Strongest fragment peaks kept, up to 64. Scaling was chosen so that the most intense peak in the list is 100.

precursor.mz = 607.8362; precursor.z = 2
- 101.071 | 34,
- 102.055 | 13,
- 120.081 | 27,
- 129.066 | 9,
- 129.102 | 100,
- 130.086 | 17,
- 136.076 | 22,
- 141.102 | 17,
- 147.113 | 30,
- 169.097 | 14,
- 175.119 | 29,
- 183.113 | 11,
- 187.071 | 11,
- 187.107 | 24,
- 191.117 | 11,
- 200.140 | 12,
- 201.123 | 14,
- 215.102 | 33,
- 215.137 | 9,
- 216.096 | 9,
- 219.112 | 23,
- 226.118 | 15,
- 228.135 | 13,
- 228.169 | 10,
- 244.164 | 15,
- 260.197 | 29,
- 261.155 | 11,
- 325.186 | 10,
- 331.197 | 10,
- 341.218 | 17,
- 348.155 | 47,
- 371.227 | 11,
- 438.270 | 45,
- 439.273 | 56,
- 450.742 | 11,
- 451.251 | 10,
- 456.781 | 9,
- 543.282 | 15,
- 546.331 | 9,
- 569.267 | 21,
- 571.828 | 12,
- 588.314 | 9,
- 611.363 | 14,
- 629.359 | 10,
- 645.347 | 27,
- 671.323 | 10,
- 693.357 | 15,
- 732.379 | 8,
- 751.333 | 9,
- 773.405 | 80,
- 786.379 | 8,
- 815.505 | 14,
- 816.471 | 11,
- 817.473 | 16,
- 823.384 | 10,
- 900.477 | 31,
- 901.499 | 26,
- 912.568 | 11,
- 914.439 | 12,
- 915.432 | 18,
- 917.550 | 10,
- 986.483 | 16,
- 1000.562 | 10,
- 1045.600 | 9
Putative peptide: DVVKPETEGLK, 99%
Calculated mass: 1213.6554 Da
Mass error: +2.0 ppm
Share of listed intensity explained: 31%
Bonds covered: 5 of 10
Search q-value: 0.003
Organism: Vibrio cholerae
Stretches of unproven order: D1-V2, P5-G9
Peaks accounted for: y1-H2O = 129.102, y7 = 773.405, b2 = 215.102, y1 = 147.113, y2 = 260.197, y8 = 901.499, a2 = 187.107, y1-NH3 = 130.086, immonium E = 102.055, b5-H2O^2 = 261.155, y9 = 1000.562, y8^2 = 451.251

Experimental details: Sample species: Vibrio cholerae O1 biovar El Tor str. N16961. Conditions of this sample: material: cell lysate immunoprecipitate; genotype: wild type with empty vector control; treatment: anti-FLAG pull-down; medium: LB; time: mid-log phase. Cleaved with trypsin. For these measurements the instrument was Q Exactive Plus and fragmentation was done by HCD.